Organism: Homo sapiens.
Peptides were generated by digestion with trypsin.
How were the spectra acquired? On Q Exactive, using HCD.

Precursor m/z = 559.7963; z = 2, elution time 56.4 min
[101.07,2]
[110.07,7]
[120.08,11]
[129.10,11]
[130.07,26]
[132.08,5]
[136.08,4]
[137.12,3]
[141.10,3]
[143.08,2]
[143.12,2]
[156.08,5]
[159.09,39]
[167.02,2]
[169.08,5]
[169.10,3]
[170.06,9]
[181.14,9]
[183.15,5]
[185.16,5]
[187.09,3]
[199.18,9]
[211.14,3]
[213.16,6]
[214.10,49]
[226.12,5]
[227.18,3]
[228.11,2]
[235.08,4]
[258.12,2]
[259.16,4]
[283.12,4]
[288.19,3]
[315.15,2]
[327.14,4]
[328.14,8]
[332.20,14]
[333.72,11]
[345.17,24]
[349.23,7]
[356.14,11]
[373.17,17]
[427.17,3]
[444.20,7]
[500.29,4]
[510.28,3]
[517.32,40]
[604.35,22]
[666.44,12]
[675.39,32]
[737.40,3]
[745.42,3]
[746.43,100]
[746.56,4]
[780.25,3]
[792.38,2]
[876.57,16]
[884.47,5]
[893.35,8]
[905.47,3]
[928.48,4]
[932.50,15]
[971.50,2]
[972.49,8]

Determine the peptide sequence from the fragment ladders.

At charge 2+, a precursor m/z of 559.7963 gives a neutral mass of 1117.578 Da.

y series, reading in from the C-terminus, initial value water plus a proton (19.018):
y1 181.14: +162.12 = R(+6.02)
y3 349.23: +168.09 = a gap that fits A + P (order open)
y5 517.32: +168.09 = a gap that fits A + P (order open)
y6 604.35: +87.03 = S
y7 675.39: +71.04 = A
y8 746.43: +71.04 = A
y9 932.50: +186.07 = W
Delta mass, final y ion to intact peptide (MH+): 186.09 = W

b series, N-terminal end first, starting from the mass of a proton (1.007):
b2 373.17: +372.16 = possibly W + W
b3 444.20: +71.03 = A

Result: WWAAS<gap 168.09><gap 168.09>R[Label:13C(6)], incomplete where a mass is shown.

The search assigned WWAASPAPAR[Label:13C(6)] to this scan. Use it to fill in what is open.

PA weighs 168.090, for the gap of 168.09.
PA weighs 168.090, for the gap of 168.09.
The peptide's calculated mass is 1117.576 Da.

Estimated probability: 99%
Annotation:
| m/z | ion |
|---|---|
| 141.10 | internal PA-CO |
| 143.08 | internal AA |
| 159.09 | imm. W |
| 169.10 | internal PA |
| 181.14 | y1 |
| 258.12 | internal WA |
| 259.16 | y5^2 |
| 332.20 | y3-NH3 |
| 345.17 | a2 |
| 349.23 | y3 |
| 373.17 | b2 |
| 444.20 | b3 |
| 500.29 | y5-NH3 |
| 517.32 | y5 |
| 604.35 | y6 |
| 675.39 | y7 |
| 746.43 | y8 |
| 932.50 | y9 |